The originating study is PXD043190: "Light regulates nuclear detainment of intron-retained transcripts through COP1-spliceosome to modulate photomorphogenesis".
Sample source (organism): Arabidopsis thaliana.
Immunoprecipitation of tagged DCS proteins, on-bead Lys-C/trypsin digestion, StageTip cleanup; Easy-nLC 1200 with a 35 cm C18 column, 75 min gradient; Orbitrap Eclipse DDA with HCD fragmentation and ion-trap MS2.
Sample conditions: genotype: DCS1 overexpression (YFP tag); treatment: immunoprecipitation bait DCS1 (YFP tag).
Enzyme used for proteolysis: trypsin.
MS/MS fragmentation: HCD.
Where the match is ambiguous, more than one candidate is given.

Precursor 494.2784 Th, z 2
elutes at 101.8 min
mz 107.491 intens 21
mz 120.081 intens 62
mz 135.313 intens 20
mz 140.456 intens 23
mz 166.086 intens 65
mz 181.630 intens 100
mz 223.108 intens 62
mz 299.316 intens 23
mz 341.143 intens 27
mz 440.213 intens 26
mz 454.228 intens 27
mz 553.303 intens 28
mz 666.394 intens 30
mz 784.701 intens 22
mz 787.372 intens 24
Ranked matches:
1) VPENIIVGF | 0.99
Theoretical neutral mass: 986.5437 Da
Precursor mass error: -1.5 ppm
Matched intensity: 58%
Bond coverage: 5 of 8
Termini: one end was not made by the enzyme
Residues whose order the peaks leave open: V1-N4
What each peak is: [(166.09, "y1"), (120.08, "immonium F"), (223.11, "y2"), (666.39, "b6"), (553.30, "b5"), (341.14, "internal PEN"), (454.23, "internal PENI"), (440.21, "b4")]